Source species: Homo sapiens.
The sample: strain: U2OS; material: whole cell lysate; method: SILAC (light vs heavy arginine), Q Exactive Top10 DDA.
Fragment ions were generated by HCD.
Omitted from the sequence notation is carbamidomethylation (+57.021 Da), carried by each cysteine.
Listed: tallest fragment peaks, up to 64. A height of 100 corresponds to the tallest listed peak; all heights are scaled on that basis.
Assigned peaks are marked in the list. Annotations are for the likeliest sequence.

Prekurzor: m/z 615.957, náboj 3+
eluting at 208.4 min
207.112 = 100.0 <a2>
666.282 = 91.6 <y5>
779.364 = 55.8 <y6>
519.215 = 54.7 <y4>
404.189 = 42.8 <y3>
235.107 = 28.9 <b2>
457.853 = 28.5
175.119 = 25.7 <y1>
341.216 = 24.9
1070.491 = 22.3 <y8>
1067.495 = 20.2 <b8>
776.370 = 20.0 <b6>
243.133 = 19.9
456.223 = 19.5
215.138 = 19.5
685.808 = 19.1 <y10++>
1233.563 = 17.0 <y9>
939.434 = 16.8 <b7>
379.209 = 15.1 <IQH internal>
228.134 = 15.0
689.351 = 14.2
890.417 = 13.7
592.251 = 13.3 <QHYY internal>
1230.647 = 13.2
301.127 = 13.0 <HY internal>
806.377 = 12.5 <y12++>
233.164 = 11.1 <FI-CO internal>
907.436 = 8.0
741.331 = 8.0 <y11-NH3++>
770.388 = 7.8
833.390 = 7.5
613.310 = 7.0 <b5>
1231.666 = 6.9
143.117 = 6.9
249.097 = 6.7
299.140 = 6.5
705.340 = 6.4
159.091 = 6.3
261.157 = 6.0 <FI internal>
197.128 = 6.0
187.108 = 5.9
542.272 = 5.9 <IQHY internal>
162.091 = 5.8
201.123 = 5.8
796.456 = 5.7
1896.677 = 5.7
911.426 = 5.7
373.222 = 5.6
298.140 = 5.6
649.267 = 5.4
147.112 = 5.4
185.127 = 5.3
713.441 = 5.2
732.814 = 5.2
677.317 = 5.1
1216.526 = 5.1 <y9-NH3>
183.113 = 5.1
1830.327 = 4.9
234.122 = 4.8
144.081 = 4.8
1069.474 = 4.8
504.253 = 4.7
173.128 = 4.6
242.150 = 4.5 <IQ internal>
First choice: SFIQHYYQLFDNDR
How sure: very strong, 99%
Modified residues: none; Monoisotopic mass: 1844.8482 Da; Share of listed intensity explained: 64%; Cleavages seen: 10 of 13; Protein: Nuclear transport factor 2 (NUTF2, P61970); Species: Homo sapiens; Observed mass: 1844.849 Da; Order not fixed by the main ion series: S1-F2, I3-Q4, N12-D13